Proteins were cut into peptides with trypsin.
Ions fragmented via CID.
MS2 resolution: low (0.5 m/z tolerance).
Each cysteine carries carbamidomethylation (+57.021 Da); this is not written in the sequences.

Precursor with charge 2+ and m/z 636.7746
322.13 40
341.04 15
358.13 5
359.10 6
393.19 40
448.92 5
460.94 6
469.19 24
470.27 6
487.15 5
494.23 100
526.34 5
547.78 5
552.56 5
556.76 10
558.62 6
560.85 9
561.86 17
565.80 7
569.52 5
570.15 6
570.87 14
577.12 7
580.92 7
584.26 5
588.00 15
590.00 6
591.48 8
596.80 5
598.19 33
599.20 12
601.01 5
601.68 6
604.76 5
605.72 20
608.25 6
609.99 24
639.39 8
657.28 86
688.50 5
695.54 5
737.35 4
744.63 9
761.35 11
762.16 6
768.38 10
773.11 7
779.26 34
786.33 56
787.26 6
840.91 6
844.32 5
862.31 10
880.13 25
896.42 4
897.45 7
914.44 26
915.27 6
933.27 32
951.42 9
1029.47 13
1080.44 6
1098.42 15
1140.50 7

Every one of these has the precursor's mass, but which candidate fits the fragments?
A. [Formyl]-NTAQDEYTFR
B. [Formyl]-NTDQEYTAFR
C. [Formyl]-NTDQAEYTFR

Choice B, [Formyl]-NTDQEYTAFR. Per candidate, the matched b and y ions number 7 for A, 14 for B and 11 for C.

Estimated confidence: 90%
Peak annotations: 322.13: y2, 341.04: b3-H2O, 359.10: b3, 393.19: y3, 469.19: b4-H2O, 470.27: b4-H2O M+1, 487.15: b4, 494.23: y4, 556.76: y9-H2O 2+, 565.80: y9 2+, 598.19: b5-H2O, 639.39: y5-H2O, 657.28: y5, 768.38: y6-H2O, 779.26: b6, 786.33: y6, 787.26: y6 M+1, 862.31: b7-H2O, 896.42: y7-H2O, 897.45: y7-NH3, 914.44: y7, 915.27: y7 M+1, 933.27: b8-H2O, 951.42: b8, 1029.47: y8, 1080.44: b9-H2O, 1098.42: b9